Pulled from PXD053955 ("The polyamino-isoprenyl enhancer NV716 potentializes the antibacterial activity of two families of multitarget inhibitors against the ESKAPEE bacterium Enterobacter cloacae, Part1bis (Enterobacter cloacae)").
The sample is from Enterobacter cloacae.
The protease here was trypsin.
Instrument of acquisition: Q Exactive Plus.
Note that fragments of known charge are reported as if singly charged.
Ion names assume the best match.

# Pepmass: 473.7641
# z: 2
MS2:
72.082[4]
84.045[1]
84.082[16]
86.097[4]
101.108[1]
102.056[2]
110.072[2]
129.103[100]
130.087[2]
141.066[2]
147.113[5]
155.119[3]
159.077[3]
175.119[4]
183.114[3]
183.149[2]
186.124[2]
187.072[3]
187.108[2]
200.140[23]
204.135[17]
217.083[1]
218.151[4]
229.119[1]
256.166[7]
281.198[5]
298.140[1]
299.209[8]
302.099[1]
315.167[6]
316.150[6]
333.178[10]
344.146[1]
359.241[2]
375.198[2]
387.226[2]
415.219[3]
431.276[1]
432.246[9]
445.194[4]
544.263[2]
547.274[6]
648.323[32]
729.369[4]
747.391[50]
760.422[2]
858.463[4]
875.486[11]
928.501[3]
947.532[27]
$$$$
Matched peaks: 72.082 V immonium, 84.045 E-H2O immonium, 84.082 K-NH3 immonium, 101.108 K immonium, 102.056 E immonium, 129.103 y1-H2O, 130.087 y1-NH3, 147.113 y1, 159.077 int. EG-CO, 183.114 b2-NH3, 186.124 y2-H2O, 187.072 int. EG, 187.108 y2-NH3, 200.140 b2, 204.135 y2, 217.083 int. TD, 229.119 int. VE, 281.198 b3-H2O, 299.209 b3, 315.167 y3-H2O, 316.150 y3-NH3, 333.178 y3, 344.146 int. DVE, 415.219 y4-NH3, 432.246 y4, 445.194 int. TDVE, 547.274 y5, 648.323 y6, 747.391 y7, 858.463 y8-NH3, 875.486 y8
Putative peptide: AKVTDVEGK
Conf.: 99%
Modifications: none | Chemical formula: C40H71N11O15 | Theoretical neutral mass: 945.5131 Da | Intensity explained: 82% | Cleavages seen: 8 of 8 | Residues the ladder does not order: none